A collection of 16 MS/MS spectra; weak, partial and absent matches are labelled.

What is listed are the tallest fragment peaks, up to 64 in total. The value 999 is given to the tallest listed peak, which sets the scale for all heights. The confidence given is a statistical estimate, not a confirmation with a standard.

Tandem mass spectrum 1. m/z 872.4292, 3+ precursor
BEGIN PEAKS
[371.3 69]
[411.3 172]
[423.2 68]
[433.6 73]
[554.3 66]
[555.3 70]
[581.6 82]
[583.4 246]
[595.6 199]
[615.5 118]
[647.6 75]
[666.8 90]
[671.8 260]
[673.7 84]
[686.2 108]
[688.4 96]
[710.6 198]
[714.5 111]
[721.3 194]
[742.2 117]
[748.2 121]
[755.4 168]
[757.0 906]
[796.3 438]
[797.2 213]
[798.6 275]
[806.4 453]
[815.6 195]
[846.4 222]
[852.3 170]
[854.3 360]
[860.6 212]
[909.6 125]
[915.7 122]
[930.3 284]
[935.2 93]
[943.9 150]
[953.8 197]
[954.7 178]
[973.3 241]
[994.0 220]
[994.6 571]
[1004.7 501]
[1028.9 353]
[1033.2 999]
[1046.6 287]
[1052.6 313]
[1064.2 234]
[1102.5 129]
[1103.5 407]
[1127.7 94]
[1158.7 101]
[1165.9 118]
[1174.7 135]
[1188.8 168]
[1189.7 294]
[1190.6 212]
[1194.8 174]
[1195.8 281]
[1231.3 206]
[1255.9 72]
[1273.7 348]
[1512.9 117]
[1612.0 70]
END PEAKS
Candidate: VGVDVISQSEGSDPAAVMYDAINAAK[+8.0142]
Estimated probability: 90%
Bonds covered: 15 of 25
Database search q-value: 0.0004
Observed mass: 2614.266 Da
Peak labels:
371.3	b4
411.3	y4
555.3	a6
583.4	b6
595.6	y6
671.8	y13^2+
686.2	b14^2+
710.6	y7
748.2	b16-H2O^2+
757.0	b16^2+
798.6	b8
806.4	b17^2+
909.6	y18^2+
953.8	b19^2+
1004.7	y9
1046.6	b21^2+
1103.5	y10 or b22^2+
1158.7	b12
1174.7	y11
1195.8	b24^2+
1231.3	b25^2+
1273.7	b13
1512.9	b16
1612.0	b17

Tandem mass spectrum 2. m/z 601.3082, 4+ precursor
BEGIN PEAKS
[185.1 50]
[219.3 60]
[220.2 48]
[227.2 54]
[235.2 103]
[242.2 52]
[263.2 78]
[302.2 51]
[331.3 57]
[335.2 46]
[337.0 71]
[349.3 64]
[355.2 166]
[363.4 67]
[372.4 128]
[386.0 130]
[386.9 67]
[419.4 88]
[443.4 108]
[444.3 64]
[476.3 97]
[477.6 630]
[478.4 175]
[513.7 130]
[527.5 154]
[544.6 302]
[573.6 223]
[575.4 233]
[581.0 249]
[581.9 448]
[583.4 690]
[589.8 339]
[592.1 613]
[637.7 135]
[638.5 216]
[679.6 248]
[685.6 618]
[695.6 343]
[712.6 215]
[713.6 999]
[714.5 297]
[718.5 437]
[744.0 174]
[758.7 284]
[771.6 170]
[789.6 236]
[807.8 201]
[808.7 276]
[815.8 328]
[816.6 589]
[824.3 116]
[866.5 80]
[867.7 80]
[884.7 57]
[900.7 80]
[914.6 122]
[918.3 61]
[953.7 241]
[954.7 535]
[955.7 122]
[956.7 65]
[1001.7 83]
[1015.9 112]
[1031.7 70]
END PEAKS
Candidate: LK[+8.0142]VPEPVNQNIYEM[+15.9949]NR[+10.0083]EER[+10.0083]
Estimated probability: 99%
Bonds covered: 8 of 18
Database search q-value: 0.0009
Observed mass: 2401.204 Da
Peak labels:
185.1	y1
331.3	b3-H2O
349.3	b3
443.4	y3 or b8^2+
544.6	y12^3+
575.4	b5
581.9	y8^2+
638.5	y9^2+
685.6	y16^3+
695.6	y10^2+
718.5	y17^3+
771.6	b7
816.6	y12^2+
914.6	y14^2+

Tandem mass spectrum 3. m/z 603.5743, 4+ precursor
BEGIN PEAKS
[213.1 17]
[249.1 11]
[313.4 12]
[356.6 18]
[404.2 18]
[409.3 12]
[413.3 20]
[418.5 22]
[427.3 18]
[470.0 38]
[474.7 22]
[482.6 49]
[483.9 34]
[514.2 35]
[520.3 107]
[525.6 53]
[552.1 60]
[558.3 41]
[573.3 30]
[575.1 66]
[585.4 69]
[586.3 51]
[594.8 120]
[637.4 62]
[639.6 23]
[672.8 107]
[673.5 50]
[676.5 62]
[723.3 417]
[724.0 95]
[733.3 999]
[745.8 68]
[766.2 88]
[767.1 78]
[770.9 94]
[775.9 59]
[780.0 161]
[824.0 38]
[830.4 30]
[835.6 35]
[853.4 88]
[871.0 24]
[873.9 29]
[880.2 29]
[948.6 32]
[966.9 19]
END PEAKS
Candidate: SAEHEVSILTAQNVLNAIDK[+8.0142]DK[+8.0142]
Estimated probability: 90%
Bonds covered: 6 of 21
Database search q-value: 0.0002
Observed mass: 2410.268 Da
Peak labels:
520.3	y14^3+
573.3	y10^2+
637.4	y11^2+
672.8	y12^2+
723.3	y13^2+
770.9	y14-H2O^2+
780.0	y14^2+
853.4	b8
880.2	y16^2+

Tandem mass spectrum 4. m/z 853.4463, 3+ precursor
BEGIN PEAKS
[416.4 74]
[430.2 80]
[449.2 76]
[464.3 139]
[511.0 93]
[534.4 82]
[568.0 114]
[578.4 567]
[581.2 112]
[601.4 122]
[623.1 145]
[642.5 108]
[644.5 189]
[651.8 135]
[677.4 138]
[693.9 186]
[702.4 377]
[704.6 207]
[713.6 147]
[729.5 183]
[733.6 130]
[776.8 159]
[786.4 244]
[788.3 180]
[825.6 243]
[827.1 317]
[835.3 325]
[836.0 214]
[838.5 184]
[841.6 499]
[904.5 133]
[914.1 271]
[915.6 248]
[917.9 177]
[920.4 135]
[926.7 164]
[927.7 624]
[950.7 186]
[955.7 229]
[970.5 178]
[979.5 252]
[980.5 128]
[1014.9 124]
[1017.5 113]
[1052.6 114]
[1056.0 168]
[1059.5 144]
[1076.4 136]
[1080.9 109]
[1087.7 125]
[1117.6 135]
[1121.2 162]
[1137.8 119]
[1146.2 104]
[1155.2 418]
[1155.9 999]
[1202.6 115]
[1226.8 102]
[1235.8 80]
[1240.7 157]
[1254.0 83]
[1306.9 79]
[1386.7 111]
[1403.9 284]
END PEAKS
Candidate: MLNEIQILNNGYPMPSVGLGVYK[+8.0142]
Estimated probability: 90%
Bonds covered: 8 of 22
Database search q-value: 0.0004
Observed mass: 2557.317 Da
Peak labels:
578.4	y11^2+
601.4	b5
644.5	y6
702.4	b12^2+
729.5	b6
825.6	b7-NH3
915.6	y17^2+
927.7	y9
955.7	b8
1052.6	b9-NH3
1121.2	b21^2+
1155.9	y11
1240.7	b11
1403.9	b12

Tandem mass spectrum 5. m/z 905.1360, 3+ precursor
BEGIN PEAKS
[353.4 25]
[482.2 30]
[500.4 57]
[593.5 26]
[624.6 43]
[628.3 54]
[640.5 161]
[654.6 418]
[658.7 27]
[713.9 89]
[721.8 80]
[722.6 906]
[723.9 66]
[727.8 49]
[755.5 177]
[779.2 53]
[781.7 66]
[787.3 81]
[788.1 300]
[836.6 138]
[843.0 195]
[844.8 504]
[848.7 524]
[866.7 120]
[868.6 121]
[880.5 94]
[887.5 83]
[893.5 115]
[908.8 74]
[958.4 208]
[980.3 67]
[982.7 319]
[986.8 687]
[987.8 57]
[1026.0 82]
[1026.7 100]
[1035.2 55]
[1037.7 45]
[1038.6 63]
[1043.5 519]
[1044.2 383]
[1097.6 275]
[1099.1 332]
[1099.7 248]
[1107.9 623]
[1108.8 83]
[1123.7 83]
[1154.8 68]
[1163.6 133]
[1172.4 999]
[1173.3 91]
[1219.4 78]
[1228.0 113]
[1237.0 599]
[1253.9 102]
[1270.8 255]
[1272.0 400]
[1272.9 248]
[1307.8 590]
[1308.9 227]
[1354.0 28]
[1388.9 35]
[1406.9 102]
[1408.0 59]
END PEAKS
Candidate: GLAEEQNGVQLMK[+8.0142]PIDNLDNLLDR[+10.0083]
Estimated probability: 99%
Bonds covered: 17 of 23
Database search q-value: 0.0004
Observed mass: 2712.386 Da
Peak labels:
353.4	b4-H2O
500.4	b5
628.3	b6
640.5	y5
654.6	y11^2+
722.6	y12^2+
755.5	y6
779.2	y13-H2O^2+
788.1	y13^2+
844.8	y14^2+
848.7	y22^3+
866.7	b16^2+
868.6	y7
880.5	b9-H2O
908.8	y15^2+
958.4	y16^2+
980.3	b18^2+
982.7	y8
986.8	y17^2+
1026.7	b10
1037.7	b19^2+
1043.5	y18^2+
1097.6	y9
1107.9	y19^2+
1172.4	y20^2+
1237.0	y21^2+
1270.8	b12
1272.0	y22^2+
1307.8	y11
1308.9	y11 13C
1406.9	b13
1408.0	b13 13C

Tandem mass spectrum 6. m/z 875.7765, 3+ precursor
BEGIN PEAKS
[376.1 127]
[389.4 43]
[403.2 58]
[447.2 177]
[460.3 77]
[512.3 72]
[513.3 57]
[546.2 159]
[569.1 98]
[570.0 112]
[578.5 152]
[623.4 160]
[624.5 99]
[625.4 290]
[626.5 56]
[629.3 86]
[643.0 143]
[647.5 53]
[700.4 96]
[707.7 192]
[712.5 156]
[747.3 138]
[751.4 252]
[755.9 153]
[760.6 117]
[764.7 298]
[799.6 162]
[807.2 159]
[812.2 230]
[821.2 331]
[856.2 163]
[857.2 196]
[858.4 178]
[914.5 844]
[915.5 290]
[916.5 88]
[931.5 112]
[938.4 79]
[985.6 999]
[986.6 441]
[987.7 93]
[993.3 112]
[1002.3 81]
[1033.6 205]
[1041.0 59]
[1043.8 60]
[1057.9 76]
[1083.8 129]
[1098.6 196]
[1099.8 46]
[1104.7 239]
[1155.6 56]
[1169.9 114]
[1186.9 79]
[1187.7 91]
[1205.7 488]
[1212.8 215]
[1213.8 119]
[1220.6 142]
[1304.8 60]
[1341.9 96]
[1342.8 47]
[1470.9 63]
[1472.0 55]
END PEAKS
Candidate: [+26.0157]-AREELSSDKLEENIAYQYATIR
Estimated probability: 80%
Observed mass: 2624.308 Da
Peak labels:
389.4	y3
460.3	y4
512.3	b4
578.5	b10^2+
623.4	y5
625.4	b5
626.5	b5 13C
643.0	b11^2+
707.7	b12^2+
712.5	b6
751.4	y6
764.7	b13^2+
799.6	b7
821.2	b14^2+
914.5	y7 or b8
985.6	y8
986.6	y8 13C
1002.3	b17^2+
1057.9	y18^2+
1083.8	b18^2+
1098.6	y9
1155.6	b10
1169.9	b20^2+
1186.9	y20^2+
1212.8	y10
1213.8	y10 13C
1341.9	y11
1342.8	y11 13C
1470.9	y12
1472.0	y12 13C

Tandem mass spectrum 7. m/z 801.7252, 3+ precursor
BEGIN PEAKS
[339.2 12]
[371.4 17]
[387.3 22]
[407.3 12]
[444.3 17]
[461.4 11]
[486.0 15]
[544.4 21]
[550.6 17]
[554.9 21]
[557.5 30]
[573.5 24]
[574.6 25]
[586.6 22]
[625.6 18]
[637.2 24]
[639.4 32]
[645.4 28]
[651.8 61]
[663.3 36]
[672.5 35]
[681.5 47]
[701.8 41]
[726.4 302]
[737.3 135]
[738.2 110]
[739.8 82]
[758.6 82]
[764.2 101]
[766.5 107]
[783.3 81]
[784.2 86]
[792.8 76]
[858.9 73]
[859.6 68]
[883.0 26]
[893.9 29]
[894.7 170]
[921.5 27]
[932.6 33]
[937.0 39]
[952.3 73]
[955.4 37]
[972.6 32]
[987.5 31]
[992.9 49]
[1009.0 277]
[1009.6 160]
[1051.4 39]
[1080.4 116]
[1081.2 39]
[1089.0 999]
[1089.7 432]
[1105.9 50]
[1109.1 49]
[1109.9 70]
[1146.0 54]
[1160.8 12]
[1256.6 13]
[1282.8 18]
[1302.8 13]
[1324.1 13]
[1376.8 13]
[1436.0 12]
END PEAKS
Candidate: IIC[+57.0215]NDAIELNEYFK[+8.0142]DGEVSR[+10.0083]
Estimated probability: 99%
Bonds covered: 8 of 19
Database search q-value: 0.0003
Observed mass: 2402.154 Da
Peak labels:
387.3	b3
557.5	y5
681.5	y11^2+
726.4	y18^3+
764.2	y19^3+
783.3	b7-NH3
858.9	y14^2+
894.7	y15^2+
955.4	y8
1009.0	y17^2+
1080.4	y18-H2O^2+ or y18-NH3^2+
1089.0	y18^2+

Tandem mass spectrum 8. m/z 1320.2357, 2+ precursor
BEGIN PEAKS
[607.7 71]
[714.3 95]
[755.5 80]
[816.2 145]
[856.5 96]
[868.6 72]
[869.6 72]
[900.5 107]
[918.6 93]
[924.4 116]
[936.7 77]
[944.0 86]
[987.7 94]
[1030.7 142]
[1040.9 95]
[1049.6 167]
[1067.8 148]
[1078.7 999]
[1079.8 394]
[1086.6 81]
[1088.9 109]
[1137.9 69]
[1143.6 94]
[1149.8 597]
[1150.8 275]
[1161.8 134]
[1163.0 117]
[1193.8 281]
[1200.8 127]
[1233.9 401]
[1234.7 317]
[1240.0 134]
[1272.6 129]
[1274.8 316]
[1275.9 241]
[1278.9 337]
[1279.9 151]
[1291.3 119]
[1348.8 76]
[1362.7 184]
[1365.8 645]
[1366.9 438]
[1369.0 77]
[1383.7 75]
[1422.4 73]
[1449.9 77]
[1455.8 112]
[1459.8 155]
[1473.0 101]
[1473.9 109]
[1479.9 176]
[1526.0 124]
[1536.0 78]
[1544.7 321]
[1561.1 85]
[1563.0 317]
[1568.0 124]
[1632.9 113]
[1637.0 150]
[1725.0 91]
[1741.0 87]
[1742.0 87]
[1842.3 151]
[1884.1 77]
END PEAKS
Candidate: ILTEVELSYLISEAPIIAVTGTNGK[+8.0142]
Estimated probability: 90%
Bonds covered: 8 of 24
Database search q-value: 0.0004
Observed mass: 2638.457 Da
Peak labels:
755.5	y8
868.6	y9
1030.7	b9-H2O
1078.7	y11
1079.8	y11 13C
1143.6	b10-H2O
1149.8	y12
1150.8	y12 13C
1161.8	b10
1163.0	b10 13C
1274.8	b11
1275.9	b11 13C
1278.9	y13
1279.9	y13 13C
1348.8	y14-NH3
1365.8	y14
1366.9	y14 13C
1473.0	b13-H2O
1842.3	y18

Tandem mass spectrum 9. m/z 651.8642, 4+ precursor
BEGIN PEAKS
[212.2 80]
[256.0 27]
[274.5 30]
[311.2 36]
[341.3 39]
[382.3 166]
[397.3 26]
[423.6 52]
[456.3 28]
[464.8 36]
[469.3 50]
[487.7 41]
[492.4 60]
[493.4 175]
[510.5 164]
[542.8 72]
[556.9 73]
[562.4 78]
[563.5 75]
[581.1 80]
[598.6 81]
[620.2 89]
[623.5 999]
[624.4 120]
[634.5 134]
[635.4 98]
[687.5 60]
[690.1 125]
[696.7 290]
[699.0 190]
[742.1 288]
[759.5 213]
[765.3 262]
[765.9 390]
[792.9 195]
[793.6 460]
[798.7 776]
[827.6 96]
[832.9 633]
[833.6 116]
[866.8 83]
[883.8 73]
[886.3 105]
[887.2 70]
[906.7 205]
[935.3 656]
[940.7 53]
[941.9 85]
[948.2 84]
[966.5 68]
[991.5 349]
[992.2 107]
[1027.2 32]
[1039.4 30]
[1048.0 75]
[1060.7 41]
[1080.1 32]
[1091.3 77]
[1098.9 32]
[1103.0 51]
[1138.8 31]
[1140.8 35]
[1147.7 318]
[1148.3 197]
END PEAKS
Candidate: VK[+8.0142]VDVK[+8.0142]DYDTLVSEGFGLLQAVGK[+8.0142]
Estimated probability: 90%
Bonds covered: 9 of 23
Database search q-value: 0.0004
Observed mass: 2603.428 Da
Peak labels:
212.2	y2
256.0	y5^2+
311.2	y3
382.3	y4
397.3	y8^2+
492.4	y5-H2O
493.4	y5-NH3
510.5	y5
598.6	y12-H2O^2+
623.5	y6
624.4	y6 13C
687.5	b12-H2O^2+
696.7	b12^2+
742.1	b20^3+
765.9	b21^3+
793.6	y8
798.7	b22^3+
832.9	b15^2+
906.7	b16^2+
935.3	b17^2+
940.7	y9
991.5	b18^2+
1060.7	b9-H2O
1147.7	b21^2+

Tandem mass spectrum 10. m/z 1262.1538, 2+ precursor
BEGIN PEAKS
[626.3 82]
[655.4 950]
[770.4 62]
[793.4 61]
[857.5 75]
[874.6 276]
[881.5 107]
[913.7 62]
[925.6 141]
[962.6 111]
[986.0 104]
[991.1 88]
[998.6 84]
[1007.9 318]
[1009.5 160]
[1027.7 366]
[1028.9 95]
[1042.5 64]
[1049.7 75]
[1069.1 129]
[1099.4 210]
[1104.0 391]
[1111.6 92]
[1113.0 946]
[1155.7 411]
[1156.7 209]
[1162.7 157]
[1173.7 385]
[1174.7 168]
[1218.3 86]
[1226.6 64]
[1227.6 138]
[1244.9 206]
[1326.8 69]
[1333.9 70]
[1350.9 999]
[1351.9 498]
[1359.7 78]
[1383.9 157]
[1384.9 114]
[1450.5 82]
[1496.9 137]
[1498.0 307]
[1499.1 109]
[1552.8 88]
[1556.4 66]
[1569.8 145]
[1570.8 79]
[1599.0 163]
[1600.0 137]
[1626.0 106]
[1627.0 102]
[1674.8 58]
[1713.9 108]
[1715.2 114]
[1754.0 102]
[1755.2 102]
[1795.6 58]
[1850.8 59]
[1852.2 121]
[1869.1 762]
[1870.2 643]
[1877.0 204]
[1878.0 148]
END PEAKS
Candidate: ISVPIHYDTFPLIEQDPQQFK[+8.0142]
Estimated probability: 99%
Bonds covered: 12 of 20
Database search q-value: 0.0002
Observed mass: 2522.293 Da
Peak labels:
655.4	y5
770.4	y6
857.5	y14^2+
881.5	y7-NH3
925.6	b8
998.6	a9 or y16-H2O^2+
1007.9	y16^2+
1027.7	y8
1028.9	y8 13C
1113.0	y18^2+
1155.7	b10-H2O
1156.7	b10-H2O 13C
1173.7	b10
1174.7	b10 13C
1333.9	y11-NH3
1350.9	y11
1351.9	y11 13C
1383.9	b12
1384.9	b12 13C
1496.9	b13
1498.0	y12
1499.1	y12 13C
1599.0	y13
1600.0	y13 13C
1626.0	b14
1627.0	b14 13C
1713.9	y14
1754.0	b15
1755.2	b15 13C
1869.1	b16
1870.2	b16 13C
1877.0	y15
1878.0	y15 13C

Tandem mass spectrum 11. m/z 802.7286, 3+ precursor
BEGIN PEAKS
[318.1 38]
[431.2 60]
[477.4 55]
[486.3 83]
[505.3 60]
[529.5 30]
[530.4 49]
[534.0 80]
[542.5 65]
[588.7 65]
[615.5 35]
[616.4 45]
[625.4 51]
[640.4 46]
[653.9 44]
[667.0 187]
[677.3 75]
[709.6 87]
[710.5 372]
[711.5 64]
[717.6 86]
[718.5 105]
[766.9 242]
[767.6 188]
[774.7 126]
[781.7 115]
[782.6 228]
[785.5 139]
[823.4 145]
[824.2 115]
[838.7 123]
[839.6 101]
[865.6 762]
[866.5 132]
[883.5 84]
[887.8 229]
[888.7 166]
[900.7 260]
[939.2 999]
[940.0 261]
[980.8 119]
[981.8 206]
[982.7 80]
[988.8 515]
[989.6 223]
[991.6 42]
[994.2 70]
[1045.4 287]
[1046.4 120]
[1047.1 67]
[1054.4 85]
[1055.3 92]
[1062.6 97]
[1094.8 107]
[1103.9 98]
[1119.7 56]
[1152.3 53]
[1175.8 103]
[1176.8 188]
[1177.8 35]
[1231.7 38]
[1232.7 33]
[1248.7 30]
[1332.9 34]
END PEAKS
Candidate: FAVLVFPGSNC[+57.0215]DR[+10.0083]DM[+15.9949]FNAAIK[+8.0142]
Estimated probability: 70%
Other candidates: FAVLVFP[+15.9949]GSNC[+57.0215]DR[+10.0083]DMFNAAIK[+8.0142] (prob. 10%)
Observed mass: 2405.164 Da
Peak labels (first sequence):
318.1	b3
431.2	b4
530.4	b5
677.3	b6
865.6	y15^2+
939.2	y16^2+
988.8	y17^2+
1045.4	y18^2+
1094.8	y19^2+

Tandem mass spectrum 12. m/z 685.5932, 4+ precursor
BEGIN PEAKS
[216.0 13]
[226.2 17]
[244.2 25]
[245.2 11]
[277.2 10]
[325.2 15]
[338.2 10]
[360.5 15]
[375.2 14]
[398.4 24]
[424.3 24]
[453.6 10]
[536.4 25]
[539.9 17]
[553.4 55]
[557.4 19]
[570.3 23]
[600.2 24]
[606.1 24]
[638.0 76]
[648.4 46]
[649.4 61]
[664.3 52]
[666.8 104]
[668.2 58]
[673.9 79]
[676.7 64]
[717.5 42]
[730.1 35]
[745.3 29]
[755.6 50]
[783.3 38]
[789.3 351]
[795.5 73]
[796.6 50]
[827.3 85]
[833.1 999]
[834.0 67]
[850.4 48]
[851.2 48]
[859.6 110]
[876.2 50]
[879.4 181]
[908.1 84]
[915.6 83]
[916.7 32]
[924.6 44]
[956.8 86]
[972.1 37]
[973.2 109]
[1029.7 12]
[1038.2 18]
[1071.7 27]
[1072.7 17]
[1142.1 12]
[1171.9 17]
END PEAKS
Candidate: NEMTDLQSTHK[+8.0142]DFLFEIEEVGIK[+8.0142]
Estimated probability: 99%
Bonds covered: 8 of 22
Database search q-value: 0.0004
Observed mass: 2738.344 Da
Peak labels:
244.2	b2
398.4	y7^2+
424.3	y4
553.4	y5
664.3	y6-H2O
666.8	y11^2+
789.3	y20^3+
795.5	y7
833.1	y21^3+
908.1	b15^2+
924.6	y8
973.2	b16^2+
1071.7	y9
1072.7	y9 13C

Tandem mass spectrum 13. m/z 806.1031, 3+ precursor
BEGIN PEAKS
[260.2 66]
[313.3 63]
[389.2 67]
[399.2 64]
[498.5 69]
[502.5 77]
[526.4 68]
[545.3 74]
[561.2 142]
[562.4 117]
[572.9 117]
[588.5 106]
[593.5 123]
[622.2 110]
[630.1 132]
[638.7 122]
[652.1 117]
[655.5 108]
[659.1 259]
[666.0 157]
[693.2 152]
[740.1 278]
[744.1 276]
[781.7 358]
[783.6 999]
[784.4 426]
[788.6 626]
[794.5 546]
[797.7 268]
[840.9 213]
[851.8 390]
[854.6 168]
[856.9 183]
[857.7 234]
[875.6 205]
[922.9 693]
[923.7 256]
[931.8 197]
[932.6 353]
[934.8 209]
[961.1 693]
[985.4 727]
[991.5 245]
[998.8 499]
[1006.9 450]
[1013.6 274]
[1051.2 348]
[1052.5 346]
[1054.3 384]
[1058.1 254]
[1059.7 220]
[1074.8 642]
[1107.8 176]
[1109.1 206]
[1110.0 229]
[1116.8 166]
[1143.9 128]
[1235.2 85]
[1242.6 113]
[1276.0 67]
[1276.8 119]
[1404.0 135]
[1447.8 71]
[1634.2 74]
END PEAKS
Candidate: TTIAQNFVSTVIQTEPSTSLIR[+10.0083]
Estimated probability: 55%
Observed mass: 2415.287 Da
Peak labels:
572.9	b11-H2O^2+
638.7	b12^2+
744.1	b14-H2O^2+
783.6	y7
784.4	y7 13C
856.9	b16-H2O^2+
875.6	b8
1013.6	y9
1051.2	y19^2+
1107.8	y20^2+ or b21-H2O^2+
1116.8	b21^2+
1276.0	b12
1404.0	b13

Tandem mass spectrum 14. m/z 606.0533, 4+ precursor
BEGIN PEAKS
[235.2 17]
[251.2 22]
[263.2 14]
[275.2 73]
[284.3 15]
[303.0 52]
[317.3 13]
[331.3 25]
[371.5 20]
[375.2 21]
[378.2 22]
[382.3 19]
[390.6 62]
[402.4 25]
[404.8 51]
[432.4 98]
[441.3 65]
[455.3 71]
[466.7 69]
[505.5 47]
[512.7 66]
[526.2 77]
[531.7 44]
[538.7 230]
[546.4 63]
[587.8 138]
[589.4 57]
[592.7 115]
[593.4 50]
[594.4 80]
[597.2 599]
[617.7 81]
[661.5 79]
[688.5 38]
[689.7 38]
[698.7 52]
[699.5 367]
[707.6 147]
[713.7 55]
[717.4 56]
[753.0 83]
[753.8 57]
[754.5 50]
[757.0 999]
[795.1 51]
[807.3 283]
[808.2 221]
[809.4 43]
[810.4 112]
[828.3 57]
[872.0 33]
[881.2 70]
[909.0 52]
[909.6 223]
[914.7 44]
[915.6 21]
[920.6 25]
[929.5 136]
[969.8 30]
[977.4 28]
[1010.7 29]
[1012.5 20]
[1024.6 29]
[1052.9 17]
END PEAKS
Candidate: FK[+8.0142]YVDFTDYEQVEK[+8.0142]EITDK[+8.0142]
Estimated probability: 99%
Bonds covered: 8 of 18
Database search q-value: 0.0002
Observed mass: 2420.184 Da
Peak labels:
284.3	b2
538.7	y13^3+
546.4	b4
587.8	y14^3+
594.4	b9^2+
617.7	y10^2+
661.5	b5
699.5	y11^2+
707.6	y17-H2O^3+
753.0	y18-H2O^3+
757.0	y12^2+
807.3	y13^2+
881.2	y14^2+
909.6	b7
929.5	y15-H2O^2+
969.8	b15^2+
1024.6	b8

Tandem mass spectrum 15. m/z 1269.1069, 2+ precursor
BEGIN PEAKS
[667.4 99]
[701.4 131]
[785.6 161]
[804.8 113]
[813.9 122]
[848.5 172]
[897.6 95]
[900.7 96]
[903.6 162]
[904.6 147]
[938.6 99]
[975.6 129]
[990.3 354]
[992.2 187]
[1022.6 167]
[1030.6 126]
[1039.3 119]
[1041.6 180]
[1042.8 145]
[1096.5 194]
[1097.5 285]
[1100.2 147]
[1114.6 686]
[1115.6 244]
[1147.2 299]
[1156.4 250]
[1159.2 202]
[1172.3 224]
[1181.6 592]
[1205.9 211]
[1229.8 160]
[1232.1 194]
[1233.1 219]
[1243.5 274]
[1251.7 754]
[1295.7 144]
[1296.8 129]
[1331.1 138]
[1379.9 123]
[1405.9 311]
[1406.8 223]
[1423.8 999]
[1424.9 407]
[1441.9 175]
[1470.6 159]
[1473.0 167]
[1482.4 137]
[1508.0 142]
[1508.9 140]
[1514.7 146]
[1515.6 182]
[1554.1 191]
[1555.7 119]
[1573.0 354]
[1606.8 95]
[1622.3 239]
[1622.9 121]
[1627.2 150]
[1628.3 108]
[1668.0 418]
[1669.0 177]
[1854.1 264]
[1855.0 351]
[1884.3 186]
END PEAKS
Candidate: ILGVGVDFNDEK[+8.0142]QPFWTENYTG
Estimated probability: 90%
Bonds covered: 7 of 21
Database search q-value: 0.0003
Observed mass: 2536.199 Da
Peak labels:
667.4	y6-NH3
897.6	b9-H2O
1030.6	b10
1096.5	y9-H2O
1097.5	y9-NH3
1114.6	y9
1115.6	y9 13C
1156.4	y20^2+
1295.7	b12
1296.8	b12 13C
1405.9	b13-H2O
1406.8	b13-H2O 13C
1423.8	b13
1424.9	b13 13C
1622.9	y13
1668.0	b15
1669.0	b15 13C
1854.1	b16
1855.0	b16 13C

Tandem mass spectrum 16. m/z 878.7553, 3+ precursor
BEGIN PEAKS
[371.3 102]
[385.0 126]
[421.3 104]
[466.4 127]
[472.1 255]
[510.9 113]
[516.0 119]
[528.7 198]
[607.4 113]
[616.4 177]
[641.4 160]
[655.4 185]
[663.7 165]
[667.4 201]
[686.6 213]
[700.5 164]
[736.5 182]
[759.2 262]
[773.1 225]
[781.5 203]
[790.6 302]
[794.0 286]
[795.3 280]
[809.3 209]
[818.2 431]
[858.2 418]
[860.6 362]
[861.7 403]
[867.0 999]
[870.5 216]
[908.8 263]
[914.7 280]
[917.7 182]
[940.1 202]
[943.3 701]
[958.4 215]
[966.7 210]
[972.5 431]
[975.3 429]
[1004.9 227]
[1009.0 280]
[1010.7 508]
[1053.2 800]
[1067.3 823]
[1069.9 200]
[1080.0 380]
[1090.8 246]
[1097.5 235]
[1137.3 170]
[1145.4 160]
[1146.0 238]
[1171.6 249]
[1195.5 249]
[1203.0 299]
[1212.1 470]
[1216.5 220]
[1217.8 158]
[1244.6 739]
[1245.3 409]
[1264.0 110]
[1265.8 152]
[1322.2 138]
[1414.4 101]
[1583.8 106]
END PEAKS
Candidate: VLMSALANAEH[+57.0215]NYDMNTDELVVK
Estimated probability: 40%
Other candidates: VLMSALANAEHNYDMNTDE[+57.0215]LVVK (prob. 10%); VLMSALANAEHNYD[+57.0215]MNTDELVVK (prob. 10%); VLMSALANAEHNYDMNTD[+57.0215]ELVVK (prob. 10%)
Observed mass: 2633.244 Da
Peak labels (first sequence):
663.7	y11^2+
686.6	b7
736.5	b13^2+
794.0	b14^2+
818.2	y13^2+
917.7	y8
975.3	y16^2+
1010.7	y17^2+
1067.3	y18^2+
1080.0	b19-H2O^2+
1145.4	b20^2+ or y10-H2O
1195.5	b21^2+
1244.6	b22^2+

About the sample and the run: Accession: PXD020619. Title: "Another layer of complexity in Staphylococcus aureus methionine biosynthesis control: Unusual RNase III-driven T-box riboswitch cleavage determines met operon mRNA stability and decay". Sample: Staphylococcus aureus subsp. aureus str. Newman. Peptides were produced with trypsin as the protease. MS2 resolution: low (0.5 m/z tolerance).